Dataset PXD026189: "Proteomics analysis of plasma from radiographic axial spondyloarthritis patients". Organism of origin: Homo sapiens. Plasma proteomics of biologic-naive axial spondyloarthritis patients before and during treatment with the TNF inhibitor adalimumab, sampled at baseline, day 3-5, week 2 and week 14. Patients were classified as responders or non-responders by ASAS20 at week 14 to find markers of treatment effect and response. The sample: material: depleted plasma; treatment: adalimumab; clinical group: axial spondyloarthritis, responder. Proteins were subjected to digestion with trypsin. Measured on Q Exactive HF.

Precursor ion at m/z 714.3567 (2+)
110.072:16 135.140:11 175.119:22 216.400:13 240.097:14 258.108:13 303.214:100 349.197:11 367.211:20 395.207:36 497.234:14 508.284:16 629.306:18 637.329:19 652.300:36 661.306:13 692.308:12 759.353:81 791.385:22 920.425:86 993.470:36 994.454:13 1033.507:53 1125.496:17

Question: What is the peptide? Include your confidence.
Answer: VASHLEVNC(cam)DKR (prob. 99%)

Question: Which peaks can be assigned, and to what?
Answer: 303.214 (y2) | 920.425 (y7) | 1033.507 (y8) | 395.207 (b4) | 791.385 (y6) | 175.119 (y1) | 367.211 (a4) | 637.329 (b6) | 629.306 (y10^2) | 1125.496 (b10) | 110.072 (immonium H) | 508.284 (b5) | 692.308 (y5)

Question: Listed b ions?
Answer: b4, b5, b6 and b10.

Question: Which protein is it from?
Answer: Platelet glycoprotein Ib alpha chain (GP1BA, P07359), residues 25 to 36.